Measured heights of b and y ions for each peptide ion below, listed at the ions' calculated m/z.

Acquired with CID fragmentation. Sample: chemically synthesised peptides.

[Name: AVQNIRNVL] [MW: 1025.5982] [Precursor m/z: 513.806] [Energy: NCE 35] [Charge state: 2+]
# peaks
[171.113]=2 "b2+", [299.171]=4 "b3+", [398.725]=9 "b7++", [413.214]=3 "b4+", [428.754]=18 "y7++"
[448.259]=100 "b8++", [501.314]=12 "y4+", [526.298]=6 "b5+", [614.398]=3 "y5+", [682.399]=4 "b6+"
[728.441]=9 "y6+", [796.442]=6 "b7+", [856.500]=6 "y7+", [895.511]=4 "b8+"

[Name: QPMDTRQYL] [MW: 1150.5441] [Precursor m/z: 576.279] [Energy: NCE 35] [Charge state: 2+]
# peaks
[295.165]=67 "y2+", [463.724]=67 "y7++", [510.732]=100 "b8++", [512.250]=50 "y8++", [680.373]=33 "y5+"
[795.400]=67 "y6+"

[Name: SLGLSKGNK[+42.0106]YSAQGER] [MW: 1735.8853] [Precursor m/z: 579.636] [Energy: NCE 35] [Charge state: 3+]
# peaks
[201.123]=6 "b2+", [258.145]=3 "b3+", [361.183]=4 "y3+", [371.229]=3 "b4+", [405.691]=1 "y7++"
[464.267]=7 "b9++", [489.242]=4 "y4+", [490.743]=2 "y8++", [545.798]=8 "b10++", [560.279]=5 "y5+"
[589.314]=1 "b11++", [624.833]=2 "b12++", [640.323]=2 "y11++", [647.311]=14 "y6+", [683.839]=13 "y12++"
[688.862]=4 "b13++", [740.381]=3 "y13++", [768.892]=100 "y14++", [781.894]=1 "b15++", [810.374]=6 "y7+"
[927.526]=2 "b9+"

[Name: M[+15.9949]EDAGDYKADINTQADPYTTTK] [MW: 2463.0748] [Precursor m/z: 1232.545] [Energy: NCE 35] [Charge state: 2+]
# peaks
[450.256]=4 "y4+", [463.149]=2 "b4+", [613.319]=2 "y5+", [635.198]=9 "b6+", [710.372]=100 "y6+"
[734.352]=2 "y13++", [798.261]=4 "b7+", [825.399]=8 "y7+", [896.436]=7 "y8+", [915.449]=16 "y16++"
[926.356]=2 "b8+", [997.393]=6 "b9+", [1001.474]=3 "y18++", [1007.920]=3 "b18++", [1024.495]=4 "y9+"
[1036.992]=30 "y19++", [1094.506]=11 "y20++", [1112.420]=12 "b10+", [1125.542]=8 "y10+", [1159.492]=2 "b21++"
[1239.585]=5 "y11+", [1339.547]=3 "b12+", [1352.669]=15 "y12+", [1440.595]=2 "b13+", [1467.696]=10 "y13+"
[1538.733]=17 "y14+", [1568.653]=3 "b14+", [1639.690]=4 "b15+", [1666.828]=5 "y15+", [1754.717]=54 "b16+"
[1829.892]=17 "y16+"

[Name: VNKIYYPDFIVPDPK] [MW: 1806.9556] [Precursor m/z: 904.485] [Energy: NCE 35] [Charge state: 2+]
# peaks
[342.214]=15 "b3+", [359.193]=1 "y3+", [439.742]=1 "b7++", [455.298]=35 "b4+", [456.245]=38 "y4+"
[497.256]=1 "b8++", [514.277]=1 "y9++", [555.314]=11 "y5+", [595.808]=1 "y10++", [618.361]=27 "b5+"
[668.398]=6 "y6+", [676.866]=1 "b11++", [733.882]=1 "y12++", [781.424]=71 "b6+", [782.906]=29 "b13++"
[797.929]=4 "y13++", [815.466]=16 "y7+", [831.432]=2 "b14++", [854.951]=6 "y14++", [878.477]=5 "b7+"
[930.493]=2 "y8+", [993.504]=7 "b8+", [1027.546]=100 "y9+", [1140.572]=3 "b9+", [1190.609]=46 "y10+"
[1253.656]=14 "b10+", [1352.725]=43 "b11+", [1353.672]=98 "y11+", [1449.778]=2 "b12+", [1466.757]=61 "y12+"
[1564.805]=43 "b13+"

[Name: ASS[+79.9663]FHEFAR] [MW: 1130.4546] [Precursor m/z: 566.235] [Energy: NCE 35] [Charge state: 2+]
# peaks
[175.119]=3 "y1+", [246.156]=3 "y2+", [261.637]=3 "y4++", [326.075]=1 "b3+", [330.167]=7 "y5++"
[393.224]=13 "y3+", [403.701]=100 "y6++", [443.660]=4 "b7++", [473.143]=93 "b4+", [479.179]=1 "b8++"
[487.200]=43 "y7++", [522.267]=21 "y4+", [530.716]=5 "y8++", [610.202]=7 "b5+", [659.326]=16 "y5+"
[739.245]=4 "b6+", [806.394]=43 "y6+", [886.313]=2 "b7+", [957.350]=3 "b8+", [973.393]=2 "y7+"